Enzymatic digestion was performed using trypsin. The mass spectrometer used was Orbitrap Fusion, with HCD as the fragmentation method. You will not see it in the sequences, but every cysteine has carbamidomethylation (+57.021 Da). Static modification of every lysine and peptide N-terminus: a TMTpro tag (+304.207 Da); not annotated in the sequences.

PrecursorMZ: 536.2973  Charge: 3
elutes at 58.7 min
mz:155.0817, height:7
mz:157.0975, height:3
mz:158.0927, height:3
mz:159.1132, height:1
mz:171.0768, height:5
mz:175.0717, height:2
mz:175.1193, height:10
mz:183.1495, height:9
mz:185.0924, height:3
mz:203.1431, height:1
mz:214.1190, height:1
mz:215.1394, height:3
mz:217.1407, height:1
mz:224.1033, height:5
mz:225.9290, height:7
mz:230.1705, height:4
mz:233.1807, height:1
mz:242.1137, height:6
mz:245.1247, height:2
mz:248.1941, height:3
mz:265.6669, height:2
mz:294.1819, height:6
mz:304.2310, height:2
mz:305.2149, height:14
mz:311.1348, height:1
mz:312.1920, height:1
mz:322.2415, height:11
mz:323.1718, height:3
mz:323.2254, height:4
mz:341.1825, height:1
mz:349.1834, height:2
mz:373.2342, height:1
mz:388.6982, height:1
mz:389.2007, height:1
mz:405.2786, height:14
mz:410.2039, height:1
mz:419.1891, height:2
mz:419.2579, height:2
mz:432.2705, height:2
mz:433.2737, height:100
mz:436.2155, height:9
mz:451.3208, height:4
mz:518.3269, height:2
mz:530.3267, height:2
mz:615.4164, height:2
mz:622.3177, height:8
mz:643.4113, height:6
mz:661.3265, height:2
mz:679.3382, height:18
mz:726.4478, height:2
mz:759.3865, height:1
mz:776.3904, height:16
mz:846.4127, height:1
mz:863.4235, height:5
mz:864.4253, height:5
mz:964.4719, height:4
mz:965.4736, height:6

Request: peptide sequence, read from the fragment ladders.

The neutral mass of the precursor (m/z 536.2973, 3+) is 1605.870 Da.

From a start of water plus a proton (19.018), the y ions read from the C-terminal end:
y1 175.1193: +156.1015 = R
y3 349.1834: +174.0641 = a gap consistent with S + S
y4 436.2155: +87.0321 = S
y6 622.3177: +186.1022 = a gap that fits S + V (order open)
y7 679.3382: +57.0205 = G
y8 776.3904: +97.0522 = P
y9 863.4235: +87.0331 = S
y10 964.4719: +101.0484 = T
The gap from the last y ion to the whole peptide (MH+) is 642.41, which corresponds to a gap, left open

The b series is read from the N-terminus and starts from a proton (1.007):
b1 433.2737: +432.2664 = Q with the terminal +304.21
b2 530.3267: +97.0530 = P
b3 643.4113: +113.0846 = L/I

Together the steps give QPLTSPG[gap 186.1022]S[gap 174.0641]R, with each open stretch written as its mass. Leu and Ile weigh the same, so both are written L.

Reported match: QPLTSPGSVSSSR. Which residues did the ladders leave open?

186.1022 = SV (calculated 186.100)
174.0641 = SS (calculated 174.064)
The whole peptide comes to 1605.865 Da, against 1605.870 measured.

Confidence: firm
Peaks accounted for: 155.0817 internal PG, 157.0975 internal SP-CO, 158.0927 y1-NH3, 175.0717 internal SS, 175.1193 y1, 185.0924 internal SP, 215.1394 internal LT, 224.1033 internal SPG-H2O, 242.1137 internal SPG, 245.1247 y2-NH3, 294.1819 internal PLT-H2O, 305.2149 whole tag, 312.1920 internal PLT, 341.1825 internal PGSV, 349.1834 y3, 388.6982 y8^2, 405.2786 a1, 419.1891 y4-NH3, 433.2737 b1, 436.2155 y4, 530.3267 b2, 615.4164 a3, 622.3177 y6, 643.4113 b3, 661.3265 y7-H2O, 679.3382 y7, 726.4478 b4-H2O, 776.3904 y8, 863.4235 y9, 864.4253 y9 M+1, 964.4719 y10